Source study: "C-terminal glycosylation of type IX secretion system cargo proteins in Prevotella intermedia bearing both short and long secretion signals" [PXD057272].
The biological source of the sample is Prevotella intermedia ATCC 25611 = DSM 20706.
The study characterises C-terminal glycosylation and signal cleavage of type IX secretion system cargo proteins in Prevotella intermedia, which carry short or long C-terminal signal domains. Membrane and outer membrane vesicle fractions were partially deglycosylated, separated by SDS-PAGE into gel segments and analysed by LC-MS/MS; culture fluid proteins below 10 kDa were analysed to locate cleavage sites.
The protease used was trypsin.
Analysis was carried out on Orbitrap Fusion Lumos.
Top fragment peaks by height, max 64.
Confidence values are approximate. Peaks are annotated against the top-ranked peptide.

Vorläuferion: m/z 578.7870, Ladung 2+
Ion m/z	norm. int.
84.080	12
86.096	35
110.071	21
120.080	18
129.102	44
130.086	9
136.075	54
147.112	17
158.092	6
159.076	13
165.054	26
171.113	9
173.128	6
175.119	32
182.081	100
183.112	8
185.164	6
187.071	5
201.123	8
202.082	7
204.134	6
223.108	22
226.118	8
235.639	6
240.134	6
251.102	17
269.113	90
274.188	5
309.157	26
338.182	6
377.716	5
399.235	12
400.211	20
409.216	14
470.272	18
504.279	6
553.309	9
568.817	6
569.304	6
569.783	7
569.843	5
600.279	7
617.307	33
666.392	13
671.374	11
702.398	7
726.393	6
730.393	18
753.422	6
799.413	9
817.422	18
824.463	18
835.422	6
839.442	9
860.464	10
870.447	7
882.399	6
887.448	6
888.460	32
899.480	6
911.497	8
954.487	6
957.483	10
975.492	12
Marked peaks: 182.081 is y1+ +Y, 269.113 is y2+ +S, 399.235 is b4+, 470.272 is b5+ +A, 235.639 is b5++, 617.307 is b6+ +M[Oxidation], 309.157 is b6++, 730.393 is b7+ +L, 817.422 is b8+ +S, 409.216 is b8++, 888.460 is b9+ +A, 975.492 is b10+ +S, 251.102 is y2-H2O+, 553.309 is b6-CH4SO+, 600.279 is b6-NH3+, 666.392 is b7-CH4SO+, 753.422 is b8-CH4SO+, 799.413 is b8-H2O+, 400.211 is b8-H2O++, 824.463 is b9-CH4SO+, 870.447 is b9-H2O+, 911.497 is b10-CH4SO+, 957.483 is b10-H2O+, 702.398 is a7+, 860.464 is a9+, 569.783 is precursor-H2O++, 159.076 is internal-SA, 171.113 is internal-VA, 173.128 is internal-LS-CO, 183.112 is internal-LS-H2O, 201.123 is internal-LS, 84.080 is imm. K-NH3, 86.096 is imm. L/I, 136.075 is imm. Y
Best hit: KGNVAM[Oxidation]LSASY
Est. probability: 0.99
Next best: none found
Modifications: oxidation on M6
Elemental formula: C49H81N13O17S
Monoisotopic mass: 1155.5594 Da
Share of listed intensity explained: 67%
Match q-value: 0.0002
Cleavage: one end was not made by the enzyme